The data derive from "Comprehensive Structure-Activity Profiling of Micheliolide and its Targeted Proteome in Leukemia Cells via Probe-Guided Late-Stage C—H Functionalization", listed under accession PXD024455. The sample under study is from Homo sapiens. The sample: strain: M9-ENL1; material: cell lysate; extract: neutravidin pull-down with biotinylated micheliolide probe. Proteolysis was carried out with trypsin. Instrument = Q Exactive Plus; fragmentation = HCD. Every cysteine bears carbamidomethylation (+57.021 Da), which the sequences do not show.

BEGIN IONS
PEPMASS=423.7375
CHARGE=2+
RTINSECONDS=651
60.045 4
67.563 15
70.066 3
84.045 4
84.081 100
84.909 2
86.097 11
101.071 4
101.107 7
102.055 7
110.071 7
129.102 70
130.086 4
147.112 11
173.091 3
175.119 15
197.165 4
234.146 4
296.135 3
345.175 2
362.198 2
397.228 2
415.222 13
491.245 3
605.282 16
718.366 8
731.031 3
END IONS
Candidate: KLNEQSK, secure
Molecular formula: C35H63N11O13
Monoisotopic mass: 845.4607 Da
Precursor error: -0.3 ppm
Share of listed intensity explained: 83%
Cleavages seen: 6 of 6
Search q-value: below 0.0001
Fragment annotation: y1 at 147.112; y2 at 234.146; y3 at 362.198; y4 at 491.245; y5 at 605.282; y6 at 718.366; y1-H2O at 129.102; y1-NH3 at 130.086; y3-NH3 at 345.175; a1 at 101.107; p-NH3²⁺ at 415.222; imm(S) at 60.045; imm(E-H2O) at 84.045; imm(K-NH3) at 84.081; imm(L/I) at 86.097; imm(Q) at 101.071; imm(E) at 102.055